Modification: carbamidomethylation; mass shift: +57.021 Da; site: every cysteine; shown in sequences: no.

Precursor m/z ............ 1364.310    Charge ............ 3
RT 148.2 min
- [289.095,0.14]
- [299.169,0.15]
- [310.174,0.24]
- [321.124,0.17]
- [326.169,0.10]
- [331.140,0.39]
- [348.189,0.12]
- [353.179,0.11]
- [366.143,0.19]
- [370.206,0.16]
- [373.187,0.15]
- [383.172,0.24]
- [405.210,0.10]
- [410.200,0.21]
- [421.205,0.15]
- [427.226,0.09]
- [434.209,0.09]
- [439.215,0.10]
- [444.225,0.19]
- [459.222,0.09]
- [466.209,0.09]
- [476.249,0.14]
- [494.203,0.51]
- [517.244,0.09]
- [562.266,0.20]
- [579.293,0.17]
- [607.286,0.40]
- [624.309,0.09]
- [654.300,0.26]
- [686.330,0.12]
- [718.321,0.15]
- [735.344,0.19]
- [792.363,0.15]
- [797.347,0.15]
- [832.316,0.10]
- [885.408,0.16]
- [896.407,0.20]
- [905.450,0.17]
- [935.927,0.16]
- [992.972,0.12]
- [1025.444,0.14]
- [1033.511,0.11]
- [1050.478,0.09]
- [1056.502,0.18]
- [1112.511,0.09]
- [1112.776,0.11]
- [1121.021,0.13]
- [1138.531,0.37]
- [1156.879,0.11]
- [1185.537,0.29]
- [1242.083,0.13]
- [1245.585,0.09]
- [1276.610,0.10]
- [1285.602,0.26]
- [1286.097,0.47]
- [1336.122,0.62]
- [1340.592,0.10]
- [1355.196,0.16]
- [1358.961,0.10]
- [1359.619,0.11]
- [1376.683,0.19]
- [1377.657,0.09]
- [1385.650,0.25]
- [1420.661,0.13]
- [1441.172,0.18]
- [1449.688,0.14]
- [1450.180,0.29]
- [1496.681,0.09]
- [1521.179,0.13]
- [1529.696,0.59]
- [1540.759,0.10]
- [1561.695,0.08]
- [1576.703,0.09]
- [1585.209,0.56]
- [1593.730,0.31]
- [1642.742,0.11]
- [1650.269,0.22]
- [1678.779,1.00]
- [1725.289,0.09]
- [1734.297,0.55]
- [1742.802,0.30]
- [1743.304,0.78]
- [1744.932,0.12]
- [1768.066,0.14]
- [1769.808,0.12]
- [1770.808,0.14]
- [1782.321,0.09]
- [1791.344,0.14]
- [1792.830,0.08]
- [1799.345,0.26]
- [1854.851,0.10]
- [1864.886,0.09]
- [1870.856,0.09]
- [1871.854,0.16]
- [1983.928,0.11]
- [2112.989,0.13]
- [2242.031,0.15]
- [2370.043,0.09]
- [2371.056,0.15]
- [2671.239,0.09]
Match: YAMQLQGLQCQVTSLEEQLTCLRSDIENQSQEYK
Match probability: 99%
Formula: C171H276N48O62S3
Monoisotopic mass: 4089.9082 Da
Matched intensity: 77%
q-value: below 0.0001
Fragment assignments: {"310.174": "y2", "439.215": "y3", "654.300": "y5", "896.407": "y7", "1025.444": "y8", "1138.531": "y9", "1340.592": "y11", "1496.681": "y12", "1769.808": "y14", "885.408": "y14++", "1870.856": "y15", "935.927": "y15++", "1983.928": "y16", "1056.502": "y17++", "1121.021": "y18++", "2370.043": "y19", "1185.537": "y19++", "1242.083": "y20++", "1285.602": "y21++", "2671.239": "y22", "1336.122": "y22++", "1385.650": "y23++", "1449.688": "y24++", "1529.696": "y25++", "1593.730": "y26++", "1650.269": "y27++", "1678.779": "y28++", "1742.802": "y29++", "1799.345": "y30++", "366.143": "b3", "494.203": "b4", "607.286": "b5", "735.344": "b6", "792.363": "b7", "905.450": "b8", "1033.511": "b9", "1420.661": "b12", "421.205": "y3-H2O", "383.172": "y6-NH3++", "1112.511": "y18-NH3++", "1276.610": "y21-H2O++", "1441.172": "y24-NH3++", "1521.179": "y25-NH3++", "1585.209": "y26-NH3++", "1734.297": "y29-NH3++", "1854.851": "y31-NH3++", "718.321": "b6-NH3", "466.209": "a4", "579.293": "a5", "289.095": "internal QC", "299.169": "internal LQG", "331.140": "internal AMQ", "370.206": "internal QLQ", "373.187": "internal MQL", "427.226": "internal QLQG", "444.225": "internal AMQL", "1286.097": "y21++ isotope", "1450.180": "y24++ isotope", "1743.304": "y29++ isotope", "1770.808": "y14 isotope", "1871.854": "y15 isotope", "2371.056": "y19 isotope"}

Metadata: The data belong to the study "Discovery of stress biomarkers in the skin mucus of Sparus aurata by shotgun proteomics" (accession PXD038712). The sample was sourced from Sparus aurata. The sample: material: skin mucus; treatment: hypoxia. Digestion: trypsin. Tandem mass spectra were obtained on Q Exactive.